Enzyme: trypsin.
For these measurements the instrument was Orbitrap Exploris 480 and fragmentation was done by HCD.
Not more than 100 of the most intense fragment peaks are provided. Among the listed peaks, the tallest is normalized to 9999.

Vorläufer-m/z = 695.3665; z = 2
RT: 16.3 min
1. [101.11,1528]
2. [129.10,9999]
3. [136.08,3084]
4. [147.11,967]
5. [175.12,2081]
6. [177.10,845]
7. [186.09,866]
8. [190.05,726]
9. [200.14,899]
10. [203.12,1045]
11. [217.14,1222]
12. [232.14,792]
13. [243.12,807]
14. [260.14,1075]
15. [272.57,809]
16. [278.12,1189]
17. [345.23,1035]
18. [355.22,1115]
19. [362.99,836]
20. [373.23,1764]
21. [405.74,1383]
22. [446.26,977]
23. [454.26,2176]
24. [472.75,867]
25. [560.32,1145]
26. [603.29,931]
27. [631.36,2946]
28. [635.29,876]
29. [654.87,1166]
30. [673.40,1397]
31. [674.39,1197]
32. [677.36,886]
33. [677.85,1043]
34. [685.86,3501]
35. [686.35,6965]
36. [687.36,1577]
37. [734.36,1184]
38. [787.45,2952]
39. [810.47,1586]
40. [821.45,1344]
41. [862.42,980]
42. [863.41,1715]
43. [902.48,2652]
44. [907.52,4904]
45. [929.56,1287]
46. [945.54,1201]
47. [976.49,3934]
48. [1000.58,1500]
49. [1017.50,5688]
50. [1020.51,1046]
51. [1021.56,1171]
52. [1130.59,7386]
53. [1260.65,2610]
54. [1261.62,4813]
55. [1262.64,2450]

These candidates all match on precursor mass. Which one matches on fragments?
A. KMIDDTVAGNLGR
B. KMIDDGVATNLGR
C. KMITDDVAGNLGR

B
The number of matched b and y ions is 10 for A, 12 for B and 7 for C.

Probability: 0.99
Peak assignments:
101.11: a1
175.12: y1
232.14: y2
243.12: b2-NH3
260.14: b2
345.23: a3
355.22: b3-H2O
373.23: b3
560.32: y5
603.29: b5
631.36: y6
686.35: p-H2O^2+
787.45: y8
902.48: y9
1017.50: y10
1130.59: y11
1261.62: y12